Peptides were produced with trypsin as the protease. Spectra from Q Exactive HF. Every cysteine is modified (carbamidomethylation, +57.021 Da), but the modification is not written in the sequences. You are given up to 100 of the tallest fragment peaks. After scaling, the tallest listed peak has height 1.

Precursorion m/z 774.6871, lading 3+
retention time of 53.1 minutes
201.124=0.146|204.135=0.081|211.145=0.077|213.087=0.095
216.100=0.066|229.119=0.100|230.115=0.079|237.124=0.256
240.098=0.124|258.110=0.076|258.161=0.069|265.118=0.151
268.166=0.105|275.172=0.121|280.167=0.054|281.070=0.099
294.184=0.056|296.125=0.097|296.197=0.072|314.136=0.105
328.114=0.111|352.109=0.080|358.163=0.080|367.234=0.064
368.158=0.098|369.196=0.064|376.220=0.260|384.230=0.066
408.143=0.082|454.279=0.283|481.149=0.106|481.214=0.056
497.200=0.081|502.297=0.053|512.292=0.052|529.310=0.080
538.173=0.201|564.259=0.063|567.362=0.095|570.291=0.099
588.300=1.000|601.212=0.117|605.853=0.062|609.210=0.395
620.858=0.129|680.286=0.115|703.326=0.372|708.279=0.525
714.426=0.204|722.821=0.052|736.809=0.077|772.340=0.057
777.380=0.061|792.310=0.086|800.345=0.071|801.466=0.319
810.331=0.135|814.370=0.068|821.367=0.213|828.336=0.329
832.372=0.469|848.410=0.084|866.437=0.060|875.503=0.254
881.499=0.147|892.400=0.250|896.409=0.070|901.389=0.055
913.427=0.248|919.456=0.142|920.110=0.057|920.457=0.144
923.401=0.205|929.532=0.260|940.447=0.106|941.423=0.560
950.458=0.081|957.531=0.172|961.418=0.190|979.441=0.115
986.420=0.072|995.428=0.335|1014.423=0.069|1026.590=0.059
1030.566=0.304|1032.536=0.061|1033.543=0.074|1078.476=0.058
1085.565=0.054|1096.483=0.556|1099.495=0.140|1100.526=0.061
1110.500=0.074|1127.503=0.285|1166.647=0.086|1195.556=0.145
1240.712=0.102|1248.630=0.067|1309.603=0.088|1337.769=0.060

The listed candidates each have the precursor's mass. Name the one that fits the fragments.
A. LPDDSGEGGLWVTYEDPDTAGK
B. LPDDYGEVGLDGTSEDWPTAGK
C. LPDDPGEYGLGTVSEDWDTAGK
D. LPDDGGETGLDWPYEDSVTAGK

The peptide is LPDDSGEGGLWVTYEDPDTAGK (A).

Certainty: very strong
What each peak is:
- 204.135: y2
- 275.172: y3
- 376.220: y4
- 588.300: y6
- 703.326: y7
- 832.372: y8
- 995.428: y9
- 1096.483: y10
- 1195.556: y11
- 211.145: b2
- 828.336: b9
- 941.423: b10
- 1127.503: b11
- 237.124: y5-H2O^2
- 570.291: y6-H2O
- 1078.476: y10-H2O
- 810.331: b9-H2O
- 1309.603: b13-H2O
- 800.345: a9
- 913.427: a10
- 230.115: internal-TAG
- 296.125: internal-PDT-H2O
- 314.136: internal-PDT
- 328.114: internal-PDD
- 408.143: internal-YED
- 601.212: internal-PDDSGE